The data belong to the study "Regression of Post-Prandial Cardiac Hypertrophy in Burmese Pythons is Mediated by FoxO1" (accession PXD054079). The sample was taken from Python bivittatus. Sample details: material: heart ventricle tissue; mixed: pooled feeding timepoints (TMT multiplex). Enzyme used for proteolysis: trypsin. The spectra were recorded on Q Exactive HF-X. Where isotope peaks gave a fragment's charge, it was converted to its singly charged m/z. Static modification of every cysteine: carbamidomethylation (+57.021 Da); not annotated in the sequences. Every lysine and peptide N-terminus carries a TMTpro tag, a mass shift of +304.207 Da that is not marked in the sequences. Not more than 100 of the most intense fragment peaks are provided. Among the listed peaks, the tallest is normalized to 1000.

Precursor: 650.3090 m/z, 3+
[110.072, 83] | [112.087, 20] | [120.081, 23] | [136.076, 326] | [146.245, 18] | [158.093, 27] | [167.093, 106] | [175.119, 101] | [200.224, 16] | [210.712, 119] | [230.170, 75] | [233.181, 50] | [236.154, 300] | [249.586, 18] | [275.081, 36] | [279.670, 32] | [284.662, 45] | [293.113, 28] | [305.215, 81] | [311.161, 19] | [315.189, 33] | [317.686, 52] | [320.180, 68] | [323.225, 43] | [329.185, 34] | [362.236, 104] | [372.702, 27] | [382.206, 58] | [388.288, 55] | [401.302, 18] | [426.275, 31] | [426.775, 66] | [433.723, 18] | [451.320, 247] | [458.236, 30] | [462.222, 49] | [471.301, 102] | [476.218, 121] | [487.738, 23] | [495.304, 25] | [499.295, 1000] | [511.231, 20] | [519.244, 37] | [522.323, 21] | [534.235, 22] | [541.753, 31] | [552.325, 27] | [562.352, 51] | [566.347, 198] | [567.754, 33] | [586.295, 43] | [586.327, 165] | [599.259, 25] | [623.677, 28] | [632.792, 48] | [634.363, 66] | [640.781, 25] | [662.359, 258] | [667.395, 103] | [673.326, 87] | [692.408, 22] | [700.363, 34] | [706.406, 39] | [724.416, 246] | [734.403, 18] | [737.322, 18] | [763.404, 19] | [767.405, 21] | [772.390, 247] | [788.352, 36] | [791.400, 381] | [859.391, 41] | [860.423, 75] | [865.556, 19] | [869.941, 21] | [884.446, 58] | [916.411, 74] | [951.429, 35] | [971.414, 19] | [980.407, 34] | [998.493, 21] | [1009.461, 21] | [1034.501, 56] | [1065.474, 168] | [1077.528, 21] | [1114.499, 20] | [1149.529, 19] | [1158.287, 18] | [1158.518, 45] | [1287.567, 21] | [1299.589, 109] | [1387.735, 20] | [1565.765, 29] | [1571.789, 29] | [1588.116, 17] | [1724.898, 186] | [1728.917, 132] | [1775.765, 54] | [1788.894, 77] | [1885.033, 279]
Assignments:
- H immonium, 110.072
- Y immonium, 136.076
- CN internal, 275.081
- YE internal, 293.113
- cleaved tag, 305.215
- b1, 362.236
- y5-H2O++, 433.723
- y1, 451.320
- a2, 471.301
- b5++, 476.218
- b2, 499.295
- y2, 566.347
- a3, 634.363
- b3, 662.359
- y3, 667.395
- y4-H2O, 706.406
- y4, 724.416
- a4, 763.404
- b4, 791.400
- y5, 884.446
- b5, 951.429
- y6, 998.493
- b6, 1065.474
- y7, 1158.518
- y8, 1287.567
Proposed sequence: GHYECNCGTDK
Estimated probability: 0.99
Lower-ranked matches: none in contention
Chemical formula: C68[13C]14H127N19[15N]4O27S2
Theoretical neutral mass: 1947.9064 Da
Precursor error: -0.6 ppm
Explained intensity: 49%
Bonds covered: 10 of 10
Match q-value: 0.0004
From protein: Titin (TTN, A0A9F5I8Y1)
Observed mass: 1947.905 Da
Order not shown by the fragments: none